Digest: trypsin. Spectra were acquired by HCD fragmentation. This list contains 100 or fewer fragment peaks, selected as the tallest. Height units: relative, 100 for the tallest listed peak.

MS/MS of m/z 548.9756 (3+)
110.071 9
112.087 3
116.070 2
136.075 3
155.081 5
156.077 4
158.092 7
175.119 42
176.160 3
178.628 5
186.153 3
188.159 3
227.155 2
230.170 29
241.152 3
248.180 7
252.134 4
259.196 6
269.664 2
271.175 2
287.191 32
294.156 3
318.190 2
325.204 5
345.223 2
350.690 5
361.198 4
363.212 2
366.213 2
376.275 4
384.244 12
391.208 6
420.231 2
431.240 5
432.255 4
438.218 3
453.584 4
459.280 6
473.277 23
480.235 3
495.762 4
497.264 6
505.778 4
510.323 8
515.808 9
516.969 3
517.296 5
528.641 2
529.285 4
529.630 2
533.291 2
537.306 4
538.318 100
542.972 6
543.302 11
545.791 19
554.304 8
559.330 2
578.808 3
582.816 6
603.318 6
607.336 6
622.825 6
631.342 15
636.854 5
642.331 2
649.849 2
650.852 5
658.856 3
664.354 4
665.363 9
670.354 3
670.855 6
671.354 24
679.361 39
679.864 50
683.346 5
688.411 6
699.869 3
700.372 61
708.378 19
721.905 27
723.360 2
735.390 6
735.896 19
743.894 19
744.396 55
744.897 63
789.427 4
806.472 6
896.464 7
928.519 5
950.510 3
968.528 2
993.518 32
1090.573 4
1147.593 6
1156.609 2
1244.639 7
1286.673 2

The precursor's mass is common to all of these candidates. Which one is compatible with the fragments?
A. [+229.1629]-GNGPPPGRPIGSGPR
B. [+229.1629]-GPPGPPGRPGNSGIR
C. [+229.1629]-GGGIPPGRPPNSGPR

B, i.e. [+229.1629]-GPPGPPGRPGNSGIR. The b and y ion matches total 5 for A, 18 for B and 5 for C.

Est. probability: 0.99
Fragment ions: imm R-NH3 = 112.087, internal PG = 155.081, y1-NH3 = 158.092, y1 = 175.119, tag ion = 230.170, internal PPG = 252.134, a1 = 259.196, y2-NH3 = 271.175, b1 = 287.191, y3 = 345.223, y7++ = 350.690, b2 = 384.244, y8-NH3++ = 420.231, y4 = 432.255, y14+++ = 453.584, b8++ = 473.277, y10-NH3++ = 497.264, y10++ = 505.778, a4 = 510.323, b4 = 538.318, precursor-H2O+++ = 542.972, precursor-NH3+++ = 543.302, y11-NH3++ = 545.791, y11++ = 554.304, y12++ = 582.816, y6 = 603.318, b11++ = 607.336, y13-NH3++ = 622.825, y13++ = 631.342, b12-NH3++ = 642.331, b12++ = 650.852, b13-H2O++ = 670.354, b13-NH3++ = 670.855, y14-NH3++ = 671.354, b13++ = 679.361, y14++ = 679.864, y7-NH3 = 683.346, y7 = 700.372, y9-NH3 = 896.464, b8-NH3 = 928.519, y10-NH3 = 993.518, y11-NH3 = 1090.573, y12-NH3 = 1147.593, y13-NH3 = 1244.639